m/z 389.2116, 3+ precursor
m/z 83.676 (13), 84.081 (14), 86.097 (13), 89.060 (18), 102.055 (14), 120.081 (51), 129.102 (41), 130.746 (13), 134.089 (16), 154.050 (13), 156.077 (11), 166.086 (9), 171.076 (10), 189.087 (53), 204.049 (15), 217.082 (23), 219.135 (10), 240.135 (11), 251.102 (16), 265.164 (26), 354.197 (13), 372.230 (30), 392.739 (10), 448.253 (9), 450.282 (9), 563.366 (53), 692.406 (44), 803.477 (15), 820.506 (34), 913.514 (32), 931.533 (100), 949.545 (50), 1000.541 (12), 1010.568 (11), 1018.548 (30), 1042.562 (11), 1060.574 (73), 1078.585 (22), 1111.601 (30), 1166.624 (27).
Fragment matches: 931.533 is y7-H2O | 1060.574 is y8-H2O | 189.087 is a2 | 563.366 is y4 | 120.081 is F immonium | 949.545 is y7 | 692.406 is y5 | 820.506 is y6 | 217.082 is b2 | 1078.585 is y8 | 803.477 is y6-NH3 | 84.081 is K-NH3 immonium | 102.055 is E immonium | 86.097 is L/I immonium | 1000.541 is b8 | 450.282 is y3 | 166.086 is y1
Best candidate: SEEKELRKF, almost certain
Modified residues: none | Formula: C51H84N14O17 | Calculated mass: 1164.6139 Da | Error: -0.8 ppm | Bond coverage: 7 of 8 | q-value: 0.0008 | Source protein: WD repeat-containing protein 75 (WDR75, Q8IWA0) | Species: Homo sapiens

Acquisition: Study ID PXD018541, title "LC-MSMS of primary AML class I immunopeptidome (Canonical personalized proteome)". Sample from Homo sapiens. Recorded for this sample: material: leukemic blasts; clinical group: acute myeloid leukemia; extract: MHC class I peptides. No protease digestion was performed before the peptides were measured. Instrument = Q Exactive HF.